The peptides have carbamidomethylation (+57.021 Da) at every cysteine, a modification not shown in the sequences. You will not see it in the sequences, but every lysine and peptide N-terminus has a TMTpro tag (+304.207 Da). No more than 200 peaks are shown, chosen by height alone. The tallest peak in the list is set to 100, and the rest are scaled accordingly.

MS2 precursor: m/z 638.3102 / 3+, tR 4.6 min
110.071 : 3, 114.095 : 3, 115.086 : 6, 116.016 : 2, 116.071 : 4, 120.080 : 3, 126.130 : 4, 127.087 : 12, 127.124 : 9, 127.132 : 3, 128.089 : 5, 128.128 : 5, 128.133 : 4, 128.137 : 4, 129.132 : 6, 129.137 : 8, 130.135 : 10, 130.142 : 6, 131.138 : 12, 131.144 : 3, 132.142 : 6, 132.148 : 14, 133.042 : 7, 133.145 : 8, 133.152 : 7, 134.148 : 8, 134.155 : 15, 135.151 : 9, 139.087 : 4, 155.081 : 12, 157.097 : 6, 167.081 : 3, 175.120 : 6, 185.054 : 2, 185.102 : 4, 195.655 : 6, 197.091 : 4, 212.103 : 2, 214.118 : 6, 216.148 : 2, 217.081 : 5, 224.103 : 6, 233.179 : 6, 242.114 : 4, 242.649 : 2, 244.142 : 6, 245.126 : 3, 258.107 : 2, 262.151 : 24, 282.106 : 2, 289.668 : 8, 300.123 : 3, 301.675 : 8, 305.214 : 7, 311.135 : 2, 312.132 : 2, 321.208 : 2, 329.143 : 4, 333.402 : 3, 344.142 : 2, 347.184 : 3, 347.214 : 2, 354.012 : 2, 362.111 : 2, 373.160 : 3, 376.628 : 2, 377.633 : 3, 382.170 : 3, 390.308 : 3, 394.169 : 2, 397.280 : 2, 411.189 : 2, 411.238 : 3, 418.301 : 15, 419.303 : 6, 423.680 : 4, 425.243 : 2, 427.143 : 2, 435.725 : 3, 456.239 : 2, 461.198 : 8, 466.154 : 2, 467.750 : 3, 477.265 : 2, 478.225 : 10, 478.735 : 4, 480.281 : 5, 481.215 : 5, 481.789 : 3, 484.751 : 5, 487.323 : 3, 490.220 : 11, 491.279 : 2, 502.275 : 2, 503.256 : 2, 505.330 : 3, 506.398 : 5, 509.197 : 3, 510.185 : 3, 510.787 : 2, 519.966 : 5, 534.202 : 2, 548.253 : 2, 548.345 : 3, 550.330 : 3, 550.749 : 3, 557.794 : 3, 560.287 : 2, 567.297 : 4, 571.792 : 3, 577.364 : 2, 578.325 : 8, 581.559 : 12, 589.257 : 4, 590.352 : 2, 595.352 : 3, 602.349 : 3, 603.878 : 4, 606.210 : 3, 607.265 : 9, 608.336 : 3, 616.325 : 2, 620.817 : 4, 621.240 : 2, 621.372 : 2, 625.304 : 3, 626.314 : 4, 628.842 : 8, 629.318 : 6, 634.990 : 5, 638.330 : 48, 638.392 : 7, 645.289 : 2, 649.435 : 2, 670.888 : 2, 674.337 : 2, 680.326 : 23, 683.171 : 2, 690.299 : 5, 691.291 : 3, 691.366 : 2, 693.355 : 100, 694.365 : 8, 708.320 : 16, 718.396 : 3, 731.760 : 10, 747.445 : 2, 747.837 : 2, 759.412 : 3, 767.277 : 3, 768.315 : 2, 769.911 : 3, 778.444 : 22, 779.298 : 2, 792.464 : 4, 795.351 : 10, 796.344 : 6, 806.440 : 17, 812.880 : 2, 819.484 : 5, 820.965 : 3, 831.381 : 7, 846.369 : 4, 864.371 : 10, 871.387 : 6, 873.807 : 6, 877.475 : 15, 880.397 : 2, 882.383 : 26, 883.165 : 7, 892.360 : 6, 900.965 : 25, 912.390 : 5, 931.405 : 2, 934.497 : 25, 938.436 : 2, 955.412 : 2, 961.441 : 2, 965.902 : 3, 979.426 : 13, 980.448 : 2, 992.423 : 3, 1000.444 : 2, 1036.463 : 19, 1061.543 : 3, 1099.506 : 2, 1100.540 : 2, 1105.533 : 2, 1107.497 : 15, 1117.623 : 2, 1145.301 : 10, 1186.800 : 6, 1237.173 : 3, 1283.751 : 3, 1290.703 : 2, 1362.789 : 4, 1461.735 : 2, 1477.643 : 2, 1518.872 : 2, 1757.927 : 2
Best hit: LCDLAGPSSTESESR (confidence 0.99)
Bonds covered: 13 of 14 | Protein match: Brefeldin A-inhibited guanine nucleotide-exchange protein 3 (ARFGEF3, Q5TH69) | Location: 376-390 | Protein's organism: Homo sapiens | Residues the ladder does not order: S12-E13
What each peak is: 126.13 [reporter], 127.09 [int GP-CO], 127.12 [reporter], 127.13 [reporter], 128.13 [reporter], 128.13 [reporter], 128.14 [reporter], 129.13 [reporter], 129.14 [reporter], 130.14 [reporter], 130.14 [reporter], 131.14 [reporter], 131.14 [reporter], 132.14 [reporter], 132.15 [reporter], 133.04 [imm(C(cam))], 133.15 [reporter], 133.15 [reporter], 134.15 [reporter], 134.16 [reporter], 135.15 [reporter], 155.08 [int GP], 175.12 [y(1)], 217.08 [int ES], 224.10 [int GPS-H2O], 242.11 [int GPS], 244.14 [y(2)-H2O], 245.13 [y(2)-NH3], 262.15 [y(2)], 305.21 [tag ion], 329.14 [int GPSS], 390.31 [a(1)], 418.30 [b(1)], 419.30 [b(1) M+1], 461.20 [y(4)-NH3], 478.23 [y(4)], 481.22 [y(9)-H2O++], 490.22 [y(9)++], 550.33 [a(2)], 578.33 [b(2)], 589.26 [y(5)-H2O], 607.27 [y(5)], 690.30 [y(6)-H2O], 691.29 [y(6)-NH3], 693.36 [b(3)], 708.32 [y(6)], 778.44 [a(4)], 795.35 [y(7)], 806.44 [b(4)], 864.37 [y(8)-H2O], 877.48 [b(5)], 882.38 [y(8)], 934.50 [b(6)], 961.44 [y(9)-H2O], 979.43 [y(9)], 1036.46 [y(10)], 1107.50 [y(11)], 1477.64 [y(14)-H2O]

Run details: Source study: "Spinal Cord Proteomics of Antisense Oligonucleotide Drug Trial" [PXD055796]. Organism: Homo sapiens. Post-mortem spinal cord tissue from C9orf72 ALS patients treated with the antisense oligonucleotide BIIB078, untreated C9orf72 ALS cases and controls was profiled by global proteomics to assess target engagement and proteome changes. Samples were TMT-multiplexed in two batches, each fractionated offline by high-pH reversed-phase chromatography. Experimental condition: run type: fraction series; material: spinal cord tissue; extract: high-pH reversed-phase peptide fraction; fraction: 58. Digested with trypsin. Precursors were fragmented using HCD; instrument: Orbitrap Astral.